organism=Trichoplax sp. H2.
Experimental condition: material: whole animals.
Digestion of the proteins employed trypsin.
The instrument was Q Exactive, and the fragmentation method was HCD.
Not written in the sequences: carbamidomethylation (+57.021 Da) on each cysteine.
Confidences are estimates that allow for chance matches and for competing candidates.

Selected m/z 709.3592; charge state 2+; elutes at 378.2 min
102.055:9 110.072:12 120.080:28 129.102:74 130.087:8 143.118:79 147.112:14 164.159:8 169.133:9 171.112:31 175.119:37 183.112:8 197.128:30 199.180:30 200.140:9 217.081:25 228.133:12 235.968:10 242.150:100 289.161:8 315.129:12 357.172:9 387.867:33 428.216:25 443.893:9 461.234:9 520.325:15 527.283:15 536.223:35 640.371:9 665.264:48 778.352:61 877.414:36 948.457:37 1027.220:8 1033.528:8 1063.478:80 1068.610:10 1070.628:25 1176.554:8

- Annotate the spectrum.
  175.119  y1 +R
289.161  y2 +N
536.223  y4 +SC
665.264  y5 +E
778.352  y6 +L
877.414  y7 +V
948.457  y8 +A
1063.478  y9 +D
1176.554  y10 +I
242.150  b3 +GAL
640.371  b7
143.118  internal-AV-CO
171.112  internal-AV
217.081  internal-ES
102.055  imm E

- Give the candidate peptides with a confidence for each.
  1. GALIDAVLESCNR 99%

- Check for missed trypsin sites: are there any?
  None were missed.

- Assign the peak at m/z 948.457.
  Peak m/z 948.457 -> y8: the last 8 residues (AVLESCNR), charge 1+.

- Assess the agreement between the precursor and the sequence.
  Error in ppm: +0.5 (calculated m/z 709.3588).